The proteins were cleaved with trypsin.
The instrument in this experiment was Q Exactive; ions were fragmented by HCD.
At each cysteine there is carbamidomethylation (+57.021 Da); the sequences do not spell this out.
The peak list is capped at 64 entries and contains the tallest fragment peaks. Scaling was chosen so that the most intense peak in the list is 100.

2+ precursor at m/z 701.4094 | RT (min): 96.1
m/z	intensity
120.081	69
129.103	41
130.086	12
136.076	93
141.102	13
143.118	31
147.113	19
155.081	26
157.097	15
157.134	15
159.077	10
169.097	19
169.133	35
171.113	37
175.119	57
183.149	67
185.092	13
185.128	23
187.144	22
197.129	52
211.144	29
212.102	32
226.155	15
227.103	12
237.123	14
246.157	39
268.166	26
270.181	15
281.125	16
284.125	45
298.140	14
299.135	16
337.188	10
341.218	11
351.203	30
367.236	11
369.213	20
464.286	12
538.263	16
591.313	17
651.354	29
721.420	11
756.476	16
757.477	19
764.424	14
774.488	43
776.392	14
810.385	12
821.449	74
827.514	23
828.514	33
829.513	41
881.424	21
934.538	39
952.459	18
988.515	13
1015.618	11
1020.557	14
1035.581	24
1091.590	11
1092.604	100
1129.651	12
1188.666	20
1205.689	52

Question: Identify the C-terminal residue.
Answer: Arginine, symbol R.

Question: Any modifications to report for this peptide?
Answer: No, none to report.

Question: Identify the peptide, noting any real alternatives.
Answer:
* VPLGTIGIIYEAR (0.99)

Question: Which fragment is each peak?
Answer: 136.076: Imm-Y; 169.133: a2; 175.119: y1; 197.129: b2; 246.157: y2; 268.166: internal-PLG; 367.236: b4; 369.213: internal-PLGT; 538.263: y4; 651.354: y5; 764.424: y6; 821.449: y7; 934.538: y8; 1035.581: y9; 1092.604: y10; 1188.666: y11-NH3; 1205.689: y11

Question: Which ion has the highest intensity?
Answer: mz=1092.604; ion=y10; description=the last 10 residues (GTIGIIYEAR), charge 1+

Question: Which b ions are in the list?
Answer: b2 and b4.